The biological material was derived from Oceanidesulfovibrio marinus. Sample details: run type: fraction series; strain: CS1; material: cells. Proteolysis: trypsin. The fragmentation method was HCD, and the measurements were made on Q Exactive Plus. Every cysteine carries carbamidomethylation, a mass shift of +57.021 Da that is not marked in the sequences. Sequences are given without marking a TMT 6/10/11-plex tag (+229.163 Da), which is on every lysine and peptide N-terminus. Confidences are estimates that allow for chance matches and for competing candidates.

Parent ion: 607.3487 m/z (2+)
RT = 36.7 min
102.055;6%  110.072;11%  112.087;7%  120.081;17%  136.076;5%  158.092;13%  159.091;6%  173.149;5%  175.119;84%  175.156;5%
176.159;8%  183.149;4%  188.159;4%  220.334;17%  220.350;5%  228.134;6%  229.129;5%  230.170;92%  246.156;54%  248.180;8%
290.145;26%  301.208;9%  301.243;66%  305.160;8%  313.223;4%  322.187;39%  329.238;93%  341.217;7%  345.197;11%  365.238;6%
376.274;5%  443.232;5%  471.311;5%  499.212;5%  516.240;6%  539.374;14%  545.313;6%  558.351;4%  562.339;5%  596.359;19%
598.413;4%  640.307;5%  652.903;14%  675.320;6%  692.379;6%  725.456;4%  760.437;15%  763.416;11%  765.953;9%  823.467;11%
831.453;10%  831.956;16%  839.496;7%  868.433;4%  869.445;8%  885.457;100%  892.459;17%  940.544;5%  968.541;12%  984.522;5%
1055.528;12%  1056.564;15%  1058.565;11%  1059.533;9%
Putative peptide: VPLWNEAR - 0.99
Chemical formula: C53[13C]4H89N14[15N]O14
Calculated monoisotopic mass: 1212.6818 Da
Error: +0.9 ppm
Bond coverage: 6 of 7
Order taken from the database: P2-L3
Explained peaks:
ion	m/z
imm. E	102.055
imm. R-17	112.087
y1-17	158.092
imm. W	159.091
y1	175.119
y2-17	229.129
intact tag	230.170
y2	246.156
a1	301.243
b1	329.238
y7(2+)	443.232
b3	539.374
internal-PLWNE	640.307
y5	675.320
b4	725.456
b5	839.496
y7-17	868.433
y7	885.457
a6	940.544
b6	968.541